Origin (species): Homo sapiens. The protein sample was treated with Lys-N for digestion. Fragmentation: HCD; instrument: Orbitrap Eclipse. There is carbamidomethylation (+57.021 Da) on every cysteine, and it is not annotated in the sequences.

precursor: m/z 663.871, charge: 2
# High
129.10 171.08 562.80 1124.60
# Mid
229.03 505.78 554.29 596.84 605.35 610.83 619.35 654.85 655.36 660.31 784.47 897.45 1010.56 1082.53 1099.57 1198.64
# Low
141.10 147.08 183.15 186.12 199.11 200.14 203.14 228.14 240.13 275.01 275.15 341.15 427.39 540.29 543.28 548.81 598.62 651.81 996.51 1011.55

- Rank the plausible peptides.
  KVGIRETPENLA
P(correct): 0.99
Close rivals: none close

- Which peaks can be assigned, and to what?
  562.80 b10++ | 1124.60 b10 | 1010.56 b9 | 655.36 prec-NH3++ | 1099.57 y10 | 619.35 b11++ | 554.29 b10-NH3++ | 784.47 b7 | 1198.64 y11 | 505.78 b9++ | 610.83 b11-NH3++ | 203.14 y2 | 543.28 y5 | 200.14 internal NL-CO | 341.15 internal PEN | 228.14 internal NL | 199.11 internal TP

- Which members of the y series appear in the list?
  y2, y5, y10 and y11.

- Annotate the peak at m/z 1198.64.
  m/z 1198.64 is assigned as y11, that is, the last 11 residues (VGIRETPENLA), charge 1+.

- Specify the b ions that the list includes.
  b7, b9, b10 and b11.